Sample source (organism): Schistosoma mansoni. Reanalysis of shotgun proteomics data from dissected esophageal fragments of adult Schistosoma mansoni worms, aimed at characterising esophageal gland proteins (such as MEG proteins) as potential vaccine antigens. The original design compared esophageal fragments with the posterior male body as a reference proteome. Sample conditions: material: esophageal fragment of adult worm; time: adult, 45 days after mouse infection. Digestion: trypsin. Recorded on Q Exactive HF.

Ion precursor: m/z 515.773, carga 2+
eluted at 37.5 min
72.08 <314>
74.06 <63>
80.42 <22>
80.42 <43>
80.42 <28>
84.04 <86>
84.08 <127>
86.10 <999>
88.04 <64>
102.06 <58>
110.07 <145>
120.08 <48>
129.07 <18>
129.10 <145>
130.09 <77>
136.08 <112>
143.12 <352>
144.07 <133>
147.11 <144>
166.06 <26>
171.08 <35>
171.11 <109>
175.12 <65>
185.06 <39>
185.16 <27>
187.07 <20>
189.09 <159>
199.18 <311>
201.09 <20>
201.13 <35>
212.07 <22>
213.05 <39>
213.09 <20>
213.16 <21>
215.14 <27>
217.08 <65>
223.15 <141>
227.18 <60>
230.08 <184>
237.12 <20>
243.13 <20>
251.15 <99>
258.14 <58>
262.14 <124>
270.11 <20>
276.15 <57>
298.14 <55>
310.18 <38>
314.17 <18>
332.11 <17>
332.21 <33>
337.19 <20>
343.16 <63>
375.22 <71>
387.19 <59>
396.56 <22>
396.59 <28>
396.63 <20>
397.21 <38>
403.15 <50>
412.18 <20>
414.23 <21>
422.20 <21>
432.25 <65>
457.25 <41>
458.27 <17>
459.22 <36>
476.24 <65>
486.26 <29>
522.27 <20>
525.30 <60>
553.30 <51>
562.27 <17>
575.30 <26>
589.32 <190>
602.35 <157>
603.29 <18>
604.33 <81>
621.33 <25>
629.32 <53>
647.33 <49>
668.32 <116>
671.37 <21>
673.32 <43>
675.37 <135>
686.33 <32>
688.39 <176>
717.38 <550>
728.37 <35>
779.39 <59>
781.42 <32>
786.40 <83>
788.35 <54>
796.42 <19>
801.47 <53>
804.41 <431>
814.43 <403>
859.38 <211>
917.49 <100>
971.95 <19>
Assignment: DNIVLAEEK [0.99]
Modified residues: none | Monoisotopic mass: 1029.5342 Da | Bond coverage: 6 of 8 | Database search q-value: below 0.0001 | Order not shown by the fragments: D1-N2, A6-E7
Fragment assignments: immonium V = 72.08; immonium E-H2O = 84.04; immonium K-NH3 = 84.08; immonium L/I = 86.10; a1 = 88.04; immonium E = 102.06; y1-H2O = 129.10; y1-NH3 = 130.09; y1 = 147.11; b2-H2O = 212.07; b2-NH3 = 213.05; b2 = 230.08; y2-H2O = 258.14; y2 = 276.15; internal-LAE = 314.17; b3 = 343.16; y3-H2O = 387.19; y4 = 476.24; y5 = 589.32; y6 = 688.39; y7 = 801.47
Probable second peptide in the scan: ILEATQLDK/2 at m/z 515.79, with b2 = 227.18; y2 = 262.14; y3 = 375.22; y5 = 604.33; y6 = 675.37; y7 = 804.41; y8 = 917.49